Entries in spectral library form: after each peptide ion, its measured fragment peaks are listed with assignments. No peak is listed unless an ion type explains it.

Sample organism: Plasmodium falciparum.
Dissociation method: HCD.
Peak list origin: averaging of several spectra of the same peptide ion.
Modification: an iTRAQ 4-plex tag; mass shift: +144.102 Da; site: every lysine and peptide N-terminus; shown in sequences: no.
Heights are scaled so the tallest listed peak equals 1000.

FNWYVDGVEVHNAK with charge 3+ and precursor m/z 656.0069
110.071 / 239 (imm. H)
136.076 / 368 (imm. Y)
145.108 / 173 (tag ion)
159.092 / 104 (imm. W)
237.135 / 87 (VH internal)
252.109 / 80 (HN internal)
272.124 / 76 (VDG internal)
291.215 / 632 (y1)
292.178 / 82 (b1)
307.181 / 362 (y4 2+)
362.253 / 528 (y2)
406.222 / 165 (b2)
412.231 / 80 (y6-H2O 2+)
459.269 / 159 (y3-NH3)
476.296 / 1000 (y3)
499.282 / 161 (y8 2+)
556.792 / 64 (y9 2+)
564.306 / 314 (a3)
592.301 / 439 (b3)
596.330 / 62 (y4-NH3)
606.330 / 87 (y10 2+)
613.355 / 794 (y4)
650.335 / 111 (prec-NH3 3+)
687.865 / 83 (y11 2+)
712.422 / 241 (y5)
727.369 / 130 (a4)
755.364 / 403 (b4)
841.465 / 192 (y6)
854.434 / 211 (b5)
969.460 / 191 (b6)
997.556 / 90 (y8)
1026.482 / 264 (b7)
1112.584 / 80 (y9)
1125.549 / 67 (b8)
Probability: 99%

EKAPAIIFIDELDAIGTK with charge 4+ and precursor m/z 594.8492
145.108 / 65 (tag ion)
229.119 / 124 (ID internal)
233.165 / 89 (IF-CO internal)
245.077 / 146 (DE internal)
261.160 / 78 (IF internal)
291.215 / 371 (y1)
358.161 / 76 (IDE internal)
376.187 / 87 (FID internal)
392.264 / 198 (y2)
393.242 / 234 (b5 2+)
431.275 / 247 (y3-H2O)
449.285 / 1000 (y3)
506.327 / 905 (b7 2+)
544.359 / 64 (y4-H2O)
562.370 / 174 (y4)
579.861 / 498 (b8 2+)
617.388 / 103 (b3)
633.407 / 68 (y5)
636.404 / 58 (b9 2+)
693.917 / 373 (b10 2+)
748.434 / 66 (y6)
758.437 / 127 (b11 2+)
785.478 / 122 (b5)
898.563 / 267 (b6)
1011.646 / 202 (b7)
1158.715 / 72 (b8)
Probability: 99%

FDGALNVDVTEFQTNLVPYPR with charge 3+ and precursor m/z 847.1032
136.076 / 252 (imm. Y)
145.108 / 128 (tag ion)
175.119 / 150 (y1)
183.113 / 62 (VT-H2O internal)
187.108 / 65 (VD-CO internal)
201.124 / 70 (VT internal)
213.087 / 179 (TE-H2O internal)
215.103 / 60 (VD internal)
216.098 / 87 (TN internal)
228.135 / 101 (LN internal)
231.098 / 95 (TE internal)
255.145 / 288 (y2-NH3)
272.172 / 222 (y2)
276.134 / 103 (FQ internal)
292.178 / 66 (b1)
329.182 / 67 (TNL internal)
407.205 / 95 (b2)
464.225 / 66 (b3)
507.269 / 85 (a4)
515.261 / 65 (y4-NH3)
532.289 / 1000 (y4)
535.264 / 437 (b4)
631.357 / 257 (y5)
648.349 / 275 (b5)
744.443 / 86 (y6)
762.392 / 429 (b6)
858.484 / 112 (y7)
861.460 / 193 (b7)
959.538 / 151 (y8)
976.487 / 359 (b8)
1075.556 / 103 (b9)
1087.591 / 85 (y9)
1234.659 / 87 (y10)
Probability: 99%

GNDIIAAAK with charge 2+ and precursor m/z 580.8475
145.108 / 84 (tag ion)
202.130 / 34 (b1)
291.215 / 381 (y1)
316.174 / 100 (b2)
362.252 / 263 (y2)
414.174 / 22 (b3-NH3)
431.201 / 1000 (b3)
433.289 / 217 (y3)
504.327 / 438 (y4)
516.290 / 39 (a4)
544.285 / 370 (b4)
571.843 / 83 (prec-H2O 2+)
617.410 / 360 (y5)
657.369 / 196 (b5)
728.408 / 99 (b6)
730.495 / 252 (y6)
799.443 / 51 (b7)
845.522 / 41 (y7)
870.485 / 23 (b8)
959.564 / 33 (y8)
Probability: 99%

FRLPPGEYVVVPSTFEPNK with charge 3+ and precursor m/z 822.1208
136.076 / 150 (imm. Y)
145.108 / 78 (tag ion)
277.119 / 58 (FE internal)
284.124 / 51 (PGE internal)
291.215 / 415 (y1)
405.257 / 79 (y2)
471.270 / 295 (b7 2+)
502.311 / 1000 (y3)
532.281 / 65 (y8 2+)
552.802 / 879 (b8 2+)
602.336 / 618 (b9 2+)
613.343 / 136 (y4-H2O)
631.354 / 70 (y4)
651.870 / 170 (b10 2+)
701.403 / 65 (b11 2+)
778.421 / 75 (y5)
879.473 / 48 (y6)
941.532 / 176 (b7)
1063.555 / 129 (y8)
1104.596 / 99 (b8)
Probability: 99%